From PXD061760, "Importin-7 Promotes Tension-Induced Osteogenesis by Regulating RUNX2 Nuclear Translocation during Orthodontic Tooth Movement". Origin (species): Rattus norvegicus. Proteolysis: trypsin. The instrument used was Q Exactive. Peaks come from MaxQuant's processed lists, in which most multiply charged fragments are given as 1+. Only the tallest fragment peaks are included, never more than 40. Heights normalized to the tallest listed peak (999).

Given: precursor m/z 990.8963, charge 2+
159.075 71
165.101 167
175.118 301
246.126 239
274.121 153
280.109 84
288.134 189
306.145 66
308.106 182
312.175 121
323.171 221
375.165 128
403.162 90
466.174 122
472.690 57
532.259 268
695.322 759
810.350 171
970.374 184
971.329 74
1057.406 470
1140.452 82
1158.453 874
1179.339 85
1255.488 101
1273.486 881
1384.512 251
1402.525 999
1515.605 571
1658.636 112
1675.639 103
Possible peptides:
* ASFC[Carbamidomethyl]LEDTSC[Carbamidomethyl]DYGYHR (prob. 99%)
Chemical formula: C83H117N23O30S2; Precursor mass error: +0.1 ppm; Explained intensity: 91%; Bond coverage: 13 of 15; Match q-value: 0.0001; Protein: Protein-lysine 6-oxidase (Lox, P16636); Protein positions: 315-330; Protein's organism: Rattus norvegicus; Neutral mass: 1979.778 Da; Order taken from the database: A1-S2, G13-Y14
Peaks accounted for:
b2 159.075
y1 175.118
internal C[Carbamidomethyl]L-CO 246.126
internal C[Carbamidomethyl]L 274.121
internal FC[Carbamidomethyl]-CO 280.109
b3-H2O 288.134
b3 306.145
internal FC[Carbamidomethyl] 308.106
y2 312.175
internal C[Carbamidomethyl]LE 403.162
b4 466.174
y4 532.259
y5 695.322
y6 810.350
y7 970.374
y8 1057.406
y9-H2O 1140.452
y9 1158.453
y10-H2O 1255.488
y10 1273.486
y11-H2O 1384.512
y11 1402.525
y12 1515.605
y13-NH3 1658.636
y13 1675.639